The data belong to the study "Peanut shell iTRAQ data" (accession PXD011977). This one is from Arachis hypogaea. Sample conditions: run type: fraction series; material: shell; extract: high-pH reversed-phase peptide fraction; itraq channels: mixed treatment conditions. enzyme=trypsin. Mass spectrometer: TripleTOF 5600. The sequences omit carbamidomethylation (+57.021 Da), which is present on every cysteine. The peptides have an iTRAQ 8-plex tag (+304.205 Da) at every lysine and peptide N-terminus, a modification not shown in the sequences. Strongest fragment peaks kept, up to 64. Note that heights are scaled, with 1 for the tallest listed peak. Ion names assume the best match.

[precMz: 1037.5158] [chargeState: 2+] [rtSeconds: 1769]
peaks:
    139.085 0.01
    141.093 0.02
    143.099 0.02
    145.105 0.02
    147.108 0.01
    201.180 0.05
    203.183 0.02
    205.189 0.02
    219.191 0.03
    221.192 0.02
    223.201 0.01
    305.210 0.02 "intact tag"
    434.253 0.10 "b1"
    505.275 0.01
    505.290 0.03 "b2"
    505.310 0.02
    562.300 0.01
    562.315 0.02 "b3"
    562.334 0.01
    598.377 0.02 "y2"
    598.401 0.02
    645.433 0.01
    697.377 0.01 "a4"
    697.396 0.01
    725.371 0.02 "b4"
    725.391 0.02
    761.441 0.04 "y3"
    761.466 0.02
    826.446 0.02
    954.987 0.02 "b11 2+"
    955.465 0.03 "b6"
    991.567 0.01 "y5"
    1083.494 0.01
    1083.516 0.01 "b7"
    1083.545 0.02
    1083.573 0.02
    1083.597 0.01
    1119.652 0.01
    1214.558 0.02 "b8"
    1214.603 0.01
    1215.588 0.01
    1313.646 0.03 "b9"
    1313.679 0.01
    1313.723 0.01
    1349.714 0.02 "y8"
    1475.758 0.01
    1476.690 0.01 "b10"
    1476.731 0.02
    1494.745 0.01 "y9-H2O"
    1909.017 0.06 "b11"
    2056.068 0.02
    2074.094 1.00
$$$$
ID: EAGYTEQMVYKF (firm, 99%)
PTMs: only the fixed ones
Molecular formula: C81[13C]14H144N20[15N]2O27S
Mass error: -25.6 ppm
Matched intensity: 24%
Backbone bonds with an ion: 10 of 11
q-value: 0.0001
Protein: NADH-cytochrome b5 reductase (Ahy_B10g100658, A0A444WXE2)
Residues whose order the peaks leave open: T5-E6